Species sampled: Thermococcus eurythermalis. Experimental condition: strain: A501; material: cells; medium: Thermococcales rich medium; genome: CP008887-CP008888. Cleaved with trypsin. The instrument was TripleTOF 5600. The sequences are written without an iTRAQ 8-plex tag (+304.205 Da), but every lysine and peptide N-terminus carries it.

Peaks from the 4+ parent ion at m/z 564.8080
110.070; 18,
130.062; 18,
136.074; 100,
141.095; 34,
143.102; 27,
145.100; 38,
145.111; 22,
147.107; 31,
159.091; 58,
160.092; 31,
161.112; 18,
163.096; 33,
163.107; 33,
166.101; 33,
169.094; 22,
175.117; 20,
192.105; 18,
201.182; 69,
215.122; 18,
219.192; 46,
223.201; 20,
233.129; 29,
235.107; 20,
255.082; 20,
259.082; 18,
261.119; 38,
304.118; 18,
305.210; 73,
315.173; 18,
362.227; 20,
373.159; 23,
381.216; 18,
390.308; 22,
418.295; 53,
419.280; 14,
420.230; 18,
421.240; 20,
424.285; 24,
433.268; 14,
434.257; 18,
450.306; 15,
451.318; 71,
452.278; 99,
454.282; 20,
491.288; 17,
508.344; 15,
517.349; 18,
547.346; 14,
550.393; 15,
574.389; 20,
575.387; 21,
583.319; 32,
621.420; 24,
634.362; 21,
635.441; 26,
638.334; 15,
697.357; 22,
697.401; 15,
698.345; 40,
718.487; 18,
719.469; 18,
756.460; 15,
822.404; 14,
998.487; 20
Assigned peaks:
* 451.318 = y1
* 635.441 = y3
* 452.278 = b1
* 583.319 = b2
* 697.357 = b3
* 998.487 = b6
* 424.285 = a1
* 136.074 = imm. Y
* 305.210 = cleaved tag
Top candidate: FMNVSDTVYPYALK
Certainty: strong, 90%
Modified residues: only the fixed ones
Molecular formula: C91[13C]14H162N22[15N]2O28S
Theoretical neutral mass: 2255.2122 Da
Mass error: -4.1 ppm
Backbone bonds with an ion: 6 of 13
Precursor neutral mass: 2255.203 Da
Stretches of unproven order: V4-D6, T7-Y11, A12-L13